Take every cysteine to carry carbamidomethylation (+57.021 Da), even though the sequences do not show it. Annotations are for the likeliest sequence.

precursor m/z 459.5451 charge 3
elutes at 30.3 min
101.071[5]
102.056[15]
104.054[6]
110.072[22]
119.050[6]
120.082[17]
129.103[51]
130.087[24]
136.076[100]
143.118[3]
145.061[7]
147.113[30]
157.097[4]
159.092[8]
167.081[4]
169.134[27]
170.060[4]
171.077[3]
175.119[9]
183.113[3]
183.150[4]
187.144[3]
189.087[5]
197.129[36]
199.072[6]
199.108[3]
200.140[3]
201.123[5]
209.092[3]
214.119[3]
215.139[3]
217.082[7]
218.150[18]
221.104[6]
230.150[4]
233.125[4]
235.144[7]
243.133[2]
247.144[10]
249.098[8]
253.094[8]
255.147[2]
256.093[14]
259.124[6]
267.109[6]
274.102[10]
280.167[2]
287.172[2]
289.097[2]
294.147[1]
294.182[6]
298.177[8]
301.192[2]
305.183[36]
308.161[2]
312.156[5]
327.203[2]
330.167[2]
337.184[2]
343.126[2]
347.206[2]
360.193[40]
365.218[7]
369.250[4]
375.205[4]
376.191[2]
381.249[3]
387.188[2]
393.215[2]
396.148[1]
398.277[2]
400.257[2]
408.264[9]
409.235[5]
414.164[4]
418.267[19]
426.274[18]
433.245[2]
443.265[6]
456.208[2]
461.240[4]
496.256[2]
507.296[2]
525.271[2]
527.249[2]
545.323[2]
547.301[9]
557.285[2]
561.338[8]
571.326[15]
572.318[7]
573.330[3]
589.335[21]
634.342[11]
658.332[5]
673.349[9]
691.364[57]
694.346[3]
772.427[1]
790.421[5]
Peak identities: 147.113 -> y1, 294.182 -> y2, 365.218 -> y3, 183.113 -> y3^2, 496.256 -> y4, 267.109 -> b2, 129.103 -> y1-H2O, 130.087 -> y1-NH3, 347.206 -> y3-H2O, 249.098 -> b2-H2O, 102.056 -> a1, 104.054 -> imm M, 110.072 -> imm H, 120.082 -> imm F
Top candidate: EHPVDSSEMAFK [fairly high, 90%]
Mods: none | Chemical formula: C59H89N15O21S | Error: +4.1 ppm | Share of listed intensity explained: 22% | Precursor neutral mass: 1375.613 Da
Looks chimeric with: KTPVYVGSELSAK/3 at m/z 460.26, with 218.150 -> y2, 230.150 -> b2, 305.183 -> y3, 327.203 -> b3, 418.267 -> y4, 426.274 -> b4, 589.335 -> b5, 634.342 -> y6, 691.364 -> y7

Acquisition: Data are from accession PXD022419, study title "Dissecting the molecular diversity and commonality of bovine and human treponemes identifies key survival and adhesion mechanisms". Conditions of this sample: material: cell pellet. Digestion protease: trypsin. What were the spectra measured on? Q Exactive.